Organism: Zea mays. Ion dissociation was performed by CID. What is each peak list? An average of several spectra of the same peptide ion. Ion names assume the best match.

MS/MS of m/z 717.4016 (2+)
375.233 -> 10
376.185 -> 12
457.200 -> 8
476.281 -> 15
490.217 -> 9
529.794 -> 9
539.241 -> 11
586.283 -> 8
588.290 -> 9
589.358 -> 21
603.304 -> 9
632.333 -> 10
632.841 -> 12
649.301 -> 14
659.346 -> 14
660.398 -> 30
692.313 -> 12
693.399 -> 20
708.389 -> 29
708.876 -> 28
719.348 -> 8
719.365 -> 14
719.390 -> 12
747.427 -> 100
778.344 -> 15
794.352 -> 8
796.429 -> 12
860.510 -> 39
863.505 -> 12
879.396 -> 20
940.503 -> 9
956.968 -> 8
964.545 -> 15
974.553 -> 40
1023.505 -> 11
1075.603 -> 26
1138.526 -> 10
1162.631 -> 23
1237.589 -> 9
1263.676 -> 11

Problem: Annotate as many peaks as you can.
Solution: {"375.23": "y3 +SIR", "476.28": "y4 +T", "589.36": "y5 +L", "660.40": "y6 +A", "747.43": "y7 +S", "860.51": "y8 +L", "974.55": "y9 +N", "1075.60": "y10 +T", "1162.63": "y11 +S", "1263.68": "y12 +T", "529.79": "y10-NH3++", "659.35": "y13-NH3++", "940.50": "b10-H2O", "708.39": "precursor-H2O++", "708.88": "precursor-NH3++"}

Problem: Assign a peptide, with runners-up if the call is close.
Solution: VATSTNLSALTSIR
Match confidence: secure, 99%

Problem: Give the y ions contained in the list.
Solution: y3, y4, y5, y6, y7, y8, y9, y10, y11 and y12.